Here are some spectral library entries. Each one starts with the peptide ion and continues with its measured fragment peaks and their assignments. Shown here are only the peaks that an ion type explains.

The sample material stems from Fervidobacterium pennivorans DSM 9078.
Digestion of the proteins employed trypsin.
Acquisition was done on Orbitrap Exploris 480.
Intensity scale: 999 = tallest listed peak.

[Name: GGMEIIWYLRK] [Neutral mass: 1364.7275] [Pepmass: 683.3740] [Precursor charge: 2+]
mz           RA           Ion
======================================
129.102      477          y1-H2O
130.086      87           y1-NH3
136.075      393          imm Y
147.112      178          y1
215.138      88           internal-EI-CO
243.133      86           internal-EI
246.090      255          b3
261.090      262          internal-ME
303.212      87           y2
347.137      147          a4
375.132      527          b4
416.296      101          y3
460.221      150          a5
488.216      184          b5
579.361      309          y4
765.439      949          y5
878.523      999          y6
991.608      470          y7
1120.647     231          y8
Certainty: very high, 99%